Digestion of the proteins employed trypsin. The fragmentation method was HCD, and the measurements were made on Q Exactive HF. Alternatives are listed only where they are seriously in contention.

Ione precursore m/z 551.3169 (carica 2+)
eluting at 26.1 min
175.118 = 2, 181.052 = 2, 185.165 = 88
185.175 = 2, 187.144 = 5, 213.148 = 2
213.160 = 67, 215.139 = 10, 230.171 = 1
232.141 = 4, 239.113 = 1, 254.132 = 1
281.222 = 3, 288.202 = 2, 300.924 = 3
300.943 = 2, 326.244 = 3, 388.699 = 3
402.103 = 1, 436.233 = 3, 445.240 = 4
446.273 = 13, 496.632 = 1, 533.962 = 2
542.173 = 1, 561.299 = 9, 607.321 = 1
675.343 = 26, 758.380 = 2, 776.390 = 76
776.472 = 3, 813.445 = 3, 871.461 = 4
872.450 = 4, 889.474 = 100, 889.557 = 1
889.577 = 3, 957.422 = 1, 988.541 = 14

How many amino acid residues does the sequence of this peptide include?
Residue count: 9.

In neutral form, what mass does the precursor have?
1100.619 Da; that is (m/z − 1.00728) times 2.

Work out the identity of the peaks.
ion	m/z
y1 +R	175.12
y2 +G	232.14
y3 +K(+86.04)	446.27
y4 +D	561.30
y5 +N	675.34
y6 +T	776.39
y6^2+	388.70
y7 +I	889.47
y7^2+	445.24
y8 +V	988.54
b2 +IV	213.16
b3 +I	326.24
y6-H2O	758.38
y7-H2O	871.46
y7-NH3	872.45
y7-H2O^2+	436.23
a2	185.17
int IT-CO	187.14
int IT	215.14

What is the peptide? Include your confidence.
1. IVITNDK(+86.04)GR (confidence 90%)

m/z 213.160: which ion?
m/z 213.160 corresponds to b2, i.e. the first 2 residues (IV), charge 1+.